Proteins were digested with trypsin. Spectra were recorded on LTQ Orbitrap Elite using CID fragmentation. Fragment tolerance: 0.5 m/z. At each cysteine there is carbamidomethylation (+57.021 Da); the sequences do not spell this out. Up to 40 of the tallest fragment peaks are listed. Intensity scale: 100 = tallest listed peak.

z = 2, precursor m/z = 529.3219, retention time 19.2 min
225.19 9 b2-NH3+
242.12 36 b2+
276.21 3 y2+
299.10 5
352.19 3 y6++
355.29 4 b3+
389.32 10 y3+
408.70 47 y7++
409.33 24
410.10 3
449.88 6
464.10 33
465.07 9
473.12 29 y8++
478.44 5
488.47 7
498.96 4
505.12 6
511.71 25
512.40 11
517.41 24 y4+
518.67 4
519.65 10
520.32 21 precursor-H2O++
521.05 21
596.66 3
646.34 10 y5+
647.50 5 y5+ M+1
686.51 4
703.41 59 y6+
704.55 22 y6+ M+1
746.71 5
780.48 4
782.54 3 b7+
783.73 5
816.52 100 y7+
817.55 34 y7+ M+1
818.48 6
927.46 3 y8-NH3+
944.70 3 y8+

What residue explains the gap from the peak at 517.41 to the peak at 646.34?
Between the peaks lies a gap of 128.93, matching glutamate (E), for which the residue mass is 129.04.

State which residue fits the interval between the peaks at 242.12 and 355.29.
Here the gap is 113.17, a match for leucine or isoleucine (L/I) with its residue mass of 113.08.

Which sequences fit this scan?
IQIGEKLTR, probability 99%

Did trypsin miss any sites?
No cut occurred after K6, so the count is 1.

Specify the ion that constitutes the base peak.
The signal at m/z 816.52 corresponds to y7+, namely the last 7 residues (IGEKLTR), charge 1+.

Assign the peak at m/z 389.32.
m/z 389.32 corresponds to y3+, i.e. the last 3 residues (LTR), charge 1+.

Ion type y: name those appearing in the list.
y2, y3, y4, y5, y6, y7 and y8.